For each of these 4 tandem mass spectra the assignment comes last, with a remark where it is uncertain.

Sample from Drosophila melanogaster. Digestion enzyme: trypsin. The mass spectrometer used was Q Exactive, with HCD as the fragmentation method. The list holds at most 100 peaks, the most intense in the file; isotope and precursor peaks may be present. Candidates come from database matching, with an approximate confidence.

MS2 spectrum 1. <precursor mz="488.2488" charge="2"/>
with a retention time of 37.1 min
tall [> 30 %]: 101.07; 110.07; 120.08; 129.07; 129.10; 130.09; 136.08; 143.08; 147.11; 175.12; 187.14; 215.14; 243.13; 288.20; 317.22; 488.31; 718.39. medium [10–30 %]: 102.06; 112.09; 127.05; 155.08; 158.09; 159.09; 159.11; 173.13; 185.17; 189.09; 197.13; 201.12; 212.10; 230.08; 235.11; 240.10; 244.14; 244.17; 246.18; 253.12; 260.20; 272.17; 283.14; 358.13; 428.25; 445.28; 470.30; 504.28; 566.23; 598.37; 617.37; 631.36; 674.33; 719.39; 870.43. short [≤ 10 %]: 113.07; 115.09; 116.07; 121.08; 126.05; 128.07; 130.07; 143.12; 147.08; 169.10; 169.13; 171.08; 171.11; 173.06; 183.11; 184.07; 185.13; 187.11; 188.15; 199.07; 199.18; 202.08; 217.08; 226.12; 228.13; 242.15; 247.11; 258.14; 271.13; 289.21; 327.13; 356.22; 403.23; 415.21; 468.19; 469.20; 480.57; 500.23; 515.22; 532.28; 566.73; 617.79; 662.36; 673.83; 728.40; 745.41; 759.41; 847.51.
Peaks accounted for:
| m/z | ion |
|---|---|
| 175.12 | y1 |
| 288.20 | y2 |
| 403.23 | y3 |
| 504.28 | y4 |
| 617.37 | y5 |
| 745.41 | y6 |
| 230.08 | b2 |
| 358.13 | b3 |
| 158.09 | y1-17 |
| 728.40 | y6-17 |
| 202.08 | a2 |
| 101.07 | immonium Q |
| 112.09 | immonium R-17 |
| 289.21 | y2 iso1 |
Matches: {"NDQLTDLR at M+1": "90%"}
Bond coverage: 6 of 7
Probable co-eluting peptide: EQSWQGLK, charge 2, m/z 488.25; its peaks: y1 147.11, y2 260.20, y3 317.22, y4 445.28, y5 631.36, y6 718.39

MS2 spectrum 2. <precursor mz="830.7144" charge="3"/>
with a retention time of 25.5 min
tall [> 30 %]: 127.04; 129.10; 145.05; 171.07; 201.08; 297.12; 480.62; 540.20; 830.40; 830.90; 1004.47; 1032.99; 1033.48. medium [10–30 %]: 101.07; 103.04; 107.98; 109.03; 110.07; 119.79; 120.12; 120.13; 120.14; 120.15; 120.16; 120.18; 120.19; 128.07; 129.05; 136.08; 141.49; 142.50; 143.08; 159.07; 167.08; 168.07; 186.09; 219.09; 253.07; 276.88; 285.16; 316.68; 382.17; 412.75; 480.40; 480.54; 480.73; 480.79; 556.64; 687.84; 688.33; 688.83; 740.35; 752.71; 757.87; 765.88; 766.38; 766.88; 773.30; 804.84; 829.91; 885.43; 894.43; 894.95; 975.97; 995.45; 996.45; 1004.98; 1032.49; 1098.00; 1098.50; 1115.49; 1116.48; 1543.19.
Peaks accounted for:
| m/z | ion |
|---|---|
| 740.35 | y7 |
| 996.45 | y9 |
| 688.33 | y13^2+ |
| 894.43 | y16^2+ |
| 975.97 | y17^2+ |
| 1004.47 | y18^2+ |
| 1032.99 | y19^2+ |
| 186.09 | b2 |
| 297.12 | b3 |
| 540.20 | b6 |
| 1115.49 | b10 |
| 757.87 | y14-17^2+ |
| 885.43 | y16-18^2+ |
| 101.07 | a1 |
| 110.07 | immonium H |
| 136.08 | immonium Y |
| 688.83 | y13^2+ iso1 |
| 1004.98 | y18^2+ iso1 |
Matches: {"QGQ[Ammonia-loss]EGGYQQRPPGQQQGGHEQGR": "30%", "Q[Ammonia-loss]GQEGGYQQRPPGQQQGGHEQGR": "10%"}
The fragments leave the site open.

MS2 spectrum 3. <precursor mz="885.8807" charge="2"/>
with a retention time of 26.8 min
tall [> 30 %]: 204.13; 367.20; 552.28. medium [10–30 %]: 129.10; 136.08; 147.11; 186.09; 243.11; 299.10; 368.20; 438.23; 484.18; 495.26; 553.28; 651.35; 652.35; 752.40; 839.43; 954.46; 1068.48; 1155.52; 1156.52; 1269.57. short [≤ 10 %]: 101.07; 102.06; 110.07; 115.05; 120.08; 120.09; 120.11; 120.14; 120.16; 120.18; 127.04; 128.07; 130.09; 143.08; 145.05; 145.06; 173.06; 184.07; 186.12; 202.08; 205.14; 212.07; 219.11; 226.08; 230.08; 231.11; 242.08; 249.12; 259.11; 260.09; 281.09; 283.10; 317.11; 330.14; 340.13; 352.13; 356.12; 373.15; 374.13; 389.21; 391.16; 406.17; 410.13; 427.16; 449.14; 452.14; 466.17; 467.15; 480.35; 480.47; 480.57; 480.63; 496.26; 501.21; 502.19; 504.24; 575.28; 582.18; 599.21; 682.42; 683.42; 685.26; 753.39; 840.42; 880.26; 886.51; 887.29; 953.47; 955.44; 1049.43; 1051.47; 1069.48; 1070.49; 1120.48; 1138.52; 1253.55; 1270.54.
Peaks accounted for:
| m/z | ion |
|---|---|
| 147.11 | y1 |
| 204.13 | y2 |
| 367.20 | y3 |
| 438.23 | y4 |
| 495.26 | y5 |
| 552.28 | y6 |
| 651.35 | y7 |
| 752.40 | y8 |
| 839.43 | y9 |
| 954.46 | y10 |
| 1068.48 | y11 |
| 1155.52 | y12 |
| 1269.57 | y13 |
| 173.06 | b2 |
| 260.09 | b3 |
| 317.11 | b4 |
| 374.13 | b5 |
| 502.19 | b6 |
| 129.10 | y1-18 |
| 130.09 | y1-17 |
| 186.12 | y2-18 |
| 1051.47 | y11-17 |
| 242.08 | b3-18 |
| 299.10 | b4-18 |
| 356.12 | b5-18 |
| 484.18 | b6-18 |
| 599.21 | b7-17 |
| 685.26 | b8-18 |
| 145.06 | a2 |
| 115.05 | int. GG |
| 184.07 | int. NS-18 |
| 186.09 | int. GQ |
| 202.08 | int. NS |
| 230.08 | int. NN[Deamidated] |
| 243.11 | int. QN |
| 259.11 | int. GSGG |
| 330.14 | int. QNS |
| 101.07 | immonium Q |
| 136.08 | immonium Y |
| 205.14 | y2 iso1 |
| 368.20 | y3 iso1 |
| 496.26 | y5 iso1 |
| 553.28 | y6 iso1 |
| 652.35 | y7 iso1 |
| 753.39 | y8 iso1 |
| 1069.48 | y11 iso1 |
| 1070.49 | y11 iso2 |
| 1156.52 | y12 iso1 |
Matches: {"DGSGGQNSNN[Deamidated]STVGGAYGK": "70%", "DGSGGQNSN[Deamidated]NSTVGGAYGK": "30%"}
The fragments leave the site open.

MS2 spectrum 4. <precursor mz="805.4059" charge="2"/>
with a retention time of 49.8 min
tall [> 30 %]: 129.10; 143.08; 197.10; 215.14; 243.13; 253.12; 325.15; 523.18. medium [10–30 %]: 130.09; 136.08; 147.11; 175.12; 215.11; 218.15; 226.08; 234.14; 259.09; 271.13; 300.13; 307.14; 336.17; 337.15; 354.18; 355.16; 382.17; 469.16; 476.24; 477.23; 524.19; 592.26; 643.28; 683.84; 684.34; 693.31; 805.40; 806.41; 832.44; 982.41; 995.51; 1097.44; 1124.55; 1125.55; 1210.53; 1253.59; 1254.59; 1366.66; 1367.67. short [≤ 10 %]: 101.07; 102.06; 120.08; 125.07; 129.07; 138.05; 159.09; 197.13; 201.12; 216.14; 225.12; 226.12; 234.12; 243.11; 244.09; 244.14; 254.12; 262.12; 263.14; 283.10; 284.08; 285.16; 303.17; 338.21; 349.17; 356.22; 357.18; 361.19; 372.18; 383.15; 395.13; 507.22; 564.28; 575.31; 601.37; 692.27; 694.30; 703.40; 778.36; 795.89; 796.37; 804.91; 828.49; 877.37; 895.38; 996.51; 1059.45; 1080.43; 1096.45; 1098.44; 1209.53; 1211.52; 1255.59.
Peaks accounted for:
| m/z | ion |
|---|---|
| 147.11 | y1 |
| 218.15 | y2 |
| 476.24 | y4 |
| 575.31 | y5 |
| 703.40 | y6 |
| 832.44 | y7 |
| 995.51 | y8 |
| 1124.55 | y9 |
| 1253.59 | y10 |
| 1366.66 | y11 |
| 683.84 | y11^2+ |
| 243.13 | b2 |
| 356.22 | b3 |
| 129.10 | y1-18 |
| 130.09 | y1-17 |
| 201.12 | y2-17 |
| 225.12 | b2-18 |
| 338.21 | b3-18 |
| 102.06 | a1 |
| 215.14 | a2 |
| 804.91 | p^2+ |
| 136.08 | immonium Y |
| 216.14 | a2 iso1 |
| 244.14 | b2 iso1 |
| 684.34 | y11^2+ iso1 |
| 996.51 | y8 iso1 |
| 1125.55 | y9 iso1 |
| 1254.59 | y10 iso1 |
| 1255.59 | y10 iso2 |
| 1367.67 | y11 iso1 |
Matches: {"EIIEEYEKVEEAK at M+1": "99%"}
Bond coverage: 10 of 12